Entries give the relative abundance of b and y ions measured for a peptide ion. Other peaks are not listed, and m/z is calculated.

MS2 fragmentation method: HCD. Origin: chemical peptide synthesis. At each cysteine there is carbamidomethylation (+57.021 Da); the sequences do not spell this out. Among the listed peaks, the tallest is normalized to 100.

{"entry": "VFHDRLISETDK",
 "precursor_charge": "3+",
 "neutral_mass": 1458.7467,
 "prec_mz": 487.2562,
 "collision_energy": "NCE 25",
 "peakList": [[147.113, 7, "y1"], [247.144, 8, "b2"], [328.169, 2, "b5++"], [363.187, 3, "y3"], [384.203, 3, "b3"], [384.711, 5, "b6++"], [441.253, 5, "b7++"], [481.269, 5, "y8++"], [538.783, 17, "y9++"], [549.291, 3, "b9++"], [579.262, 8, "y5"], [607.312, 100, "y10++"], [657.328, 7, "b11++"], [680.846, 38, "y11++"], [768.415, 2, "b6"]]}

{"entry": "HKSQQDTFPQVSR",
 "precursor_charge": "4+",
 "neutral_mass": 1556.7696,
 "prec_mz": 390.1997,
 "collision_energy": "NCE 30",
 "peakList": [[175.119, 30, "y1"], [241.130, 1, "b4++"], [262.151, 51, "y2"], [266.161, 8, "b2"], [293.669, 26, "y5++"], [305.159, 6, "b5++"], [361.219, 100, "y3"], [362.672, 16, "b6++"], [367.203, 2, "y6++"], [413.196, 26, "b7++"], [481.252, 3, "b4"], [486.730, 18, "b8++"], [489.278, 44, "y4"], [535.257, 6, "b9++"], [586.331, 36, "y5"], [609.310, 8, "b5"], [724.337, 12, "b6"], [825.385, 9, "b7"], [972.453, 12, "b8"]]}

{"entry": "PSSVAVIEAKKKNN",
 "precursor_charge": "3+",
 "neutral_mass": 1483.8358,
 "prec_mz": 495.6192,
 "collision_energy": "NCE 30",
 "peakList": [[133.061, 29, "y1"], [185.092, 23, "b2"], [247.104, 10, "y2"], [272.124, 8, "b3"], [351.716, 18, "y6++"], [371.193, 5, "b4"], [375.199, 9, "y3"], [416.238, 6, "y7++"], [442.230, 14, "b5"], [472.780, 15, "y8++"], [503.294, 13, "y4"], [522.314, 8, "y9++"], [541.298, 21, "b6"], [557.833, 29, "y10++"], [607.367, 8, "y11++"], [650.883, 56, "y12++"], [694.399, 100, "y13++"], [702.426, 32, "y6"], [831.468, 35, "y7"], [944.552, 18, "y8"]]}

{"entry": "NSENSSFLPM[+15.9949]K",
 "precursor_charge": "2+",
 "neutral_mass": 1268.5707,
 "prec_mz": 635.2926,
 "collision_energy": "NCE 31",
 "peakList": [[147.113, 5, "y1"], [202.082, 24, "b2"], [294.148, 7, "y2"], [331.125, 12, "b3"], [391.201, 100, "y3"], [445.168, 2, "b4"], [504.285, 13, "y4"], [532.200, 2, "b5"], [651.353, 8, "y5"], [738.385, 10, "y6"], [825.417, 11, "y7"], [939.460, 18, "y8"], [1068.503, 9, "y9"]]}

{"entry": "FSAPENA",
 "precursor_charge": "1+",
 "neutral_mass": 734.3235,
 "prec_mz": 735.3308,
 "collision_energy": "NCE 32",
 "peakList": [[204.098, 26, "y2"], [235.108, 4, "b2"], [306.145, 4, "b3"], [333.140, 9, "y3"], [430.193, 100, "y4"], [501.230, 18, "y5"], [532.240, 6, "b5"]]}

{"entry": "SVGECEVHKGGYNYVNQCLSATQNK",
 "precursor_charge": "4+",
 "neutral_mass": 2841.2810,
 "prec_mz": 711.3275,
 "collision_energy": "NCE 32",
 "peakList": [[131.081, 4, "y2++"], [147.113, 7, "y1"], [187.108, 30, "b2"], [244.129, 11, "b3"], [261.156, 20, "y2"], [373.172, 6, "b4"], [389.214, 7, "y3"], [490.262, 26, "y4"], [561.299, 26, "y5"], [648.331, 100, "y6"], [709.312, 13, "b13++"], [761.415, 41, "y7"], [790.844, 24, "b14++"], [840.378, 19, "b15++"], [880.407, 4, "y15++"], [897.399, 22, "b16++"], [898.372, 13, "b8"], [899.399, 6, "b24+++"], [921.446, 20, "y8"], [961.429, 19, "b17++"], [1041.444, 6, "b18++"], [1049.504, 6, "y9"], [1163.547, 11, "y10"], [1417.616, 4, "b13"]]}

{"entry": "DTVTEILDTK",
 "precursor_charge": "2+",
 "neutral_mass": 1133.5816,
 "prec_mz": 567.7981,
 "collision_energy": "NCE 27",
 "peakList": [[147.113, 3, "y1"], [217.082, 34, "b2"], [248.160, 18, "y2"], [316.150, 7, "b3"], [363.187, 14, "y3"], [410.227, 3, "y7++"], [417.198, 7, "b4"], [459.761, 8, "y8++"], [476.271, 14, "y4"], [546.241, 3, "b5"], [589.356, 18, "y5"], [659.325, 3, "b6"], [718.398, 29, "y6"], [772.409, 1, "b7"], [819.446, 100, "y7"], [918.514, 37, "y8"]]}

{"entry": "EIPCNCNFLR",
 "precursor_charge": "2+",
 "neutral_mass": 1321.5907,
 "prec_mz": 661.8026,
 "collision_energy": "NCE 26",
 "peakList": [[175.119, 2, "y1"], [243.134, 3, "b2"], [288.203, 1, "y2"], [540.739, 100, "y8++"], [709.345, 1, "y5"], [823.388, 5, "y6"], [983.419, 4, "y7"], [1080.471, 18, "y8"]]}

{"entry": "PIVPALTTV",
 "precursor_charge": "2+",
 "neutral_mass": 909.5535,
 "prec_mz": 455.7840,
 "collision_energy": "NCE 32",
 "peakList": [[118.086, 36, "y1"], [211.144, 100, "b2"], [219.134, 86, "y2"], [310.213, 51, "b3"], [407.265, 10, "b4"], [478.302, 63, "b5"], [591.386, 31, "b6"], [692.434, 7, "b7"]]}

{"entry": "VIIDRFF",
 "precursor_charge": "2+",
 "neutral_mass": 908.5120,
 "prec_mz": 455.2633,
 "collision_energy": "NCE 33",
 "peakList": [[213.160, 10, "b2"], [313.155, 2, "y2"], [469.256, 15, "y3"], [584.283, 20, "y4"], [697.367, 100, "y5"], [810.451, 18, "y6"]]}

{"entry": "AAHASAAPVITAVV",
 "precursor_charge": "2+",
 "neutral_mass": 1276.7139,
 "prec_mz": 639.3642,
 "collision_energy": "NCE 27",
 "peakList": [[217.155, 36, "y2"], [339.172, 24, "b8++"], [388.706, 28, "b9++"], [445.248, 56, "b10++"], [495.772, 100, "b11++"], [509.247, 8, "b6"], [531.291, 20, "b12++"], [580.284, 44, "b7"], [580.825, 8, "b13++"], [776.405, 52, "b9"], [889.489, 24, "b10"], [990.537, 8, "b11"], [1061.574, 20, "b12"]]}

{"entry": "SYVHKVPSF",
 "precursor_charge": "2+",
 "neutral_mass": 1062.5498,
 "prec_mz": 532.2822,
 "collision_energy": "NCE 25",
 "peakList": [[166.086, 7, "y1"], [251.103, 44, "b2"], [253.118, 7, "y2"], [350.171, 67, "y3"], [357.700, 24, "y6++"], [406.227, 8, "b7++"], [407.235, 63, "y7++"], [449.239, 8, "y4"], [449.743, 29, "b8++"], [487.230, 12, "b4"], [488.766, 9, "y8++"], [577.334, 22, "y5"], [615.325, 12, "b5"], [714.393, 100, "y6"], [811.446, 2, "b7"], [813.462, 18, "y7"], [898.478, 3, "b8"]]}